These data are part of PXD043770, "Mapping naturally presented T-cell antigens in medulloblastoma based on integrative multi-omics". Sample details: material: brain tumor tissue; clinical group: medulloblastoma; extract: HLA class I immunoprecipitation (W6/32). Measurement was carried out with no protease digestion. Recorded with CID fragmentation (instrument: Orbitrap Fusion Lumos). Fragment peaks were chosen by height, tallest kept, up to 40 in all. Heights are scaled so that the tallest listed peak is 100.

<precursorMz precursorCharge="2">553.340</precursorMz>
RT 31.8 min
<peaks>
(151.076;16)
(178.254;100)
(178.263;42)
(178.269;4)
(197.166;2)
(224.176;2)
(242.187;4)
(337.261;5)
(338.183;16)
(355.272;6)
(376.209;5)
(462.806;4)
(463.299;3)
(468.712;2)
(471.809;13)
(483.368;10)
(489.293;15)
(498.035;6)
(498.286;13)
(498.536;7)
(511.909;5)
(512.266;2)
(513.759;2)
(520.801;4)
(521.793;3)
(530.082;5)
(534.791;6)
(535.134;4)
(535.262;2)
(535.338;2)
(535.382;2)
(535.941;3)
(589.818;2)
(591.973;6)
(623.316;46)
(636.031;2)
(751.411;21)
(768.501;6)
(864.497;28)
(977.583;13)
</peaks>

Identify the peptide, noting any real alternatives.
{"KLLKGIDRY": "firm"}

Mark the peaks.
b2-18 (224.176), b2 (242.187), b3-18 (337.261), y2 (338.183), b3 (355.272), y6^2+ (376.209), b8^2+ (462.806), b4 (483.368), y8^2+ (489.293), y5 (623.316), y6 (751.411), b7 (768.501), y7 (864.497), y8 (977.583)

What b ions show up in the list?
b2, b3, b4, b7 and b8.

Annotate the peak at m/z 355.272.
m/z 355.272 is identified as b3, representing the first 3 residues (KLL), charge 1+.

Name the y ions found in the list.
y2, y5, y6, y7 and y8.

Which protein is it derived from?
Eukaryotic translation initiation factor 3 subunit K (EIF3K, Q9UBQ5), residues 13 to 21.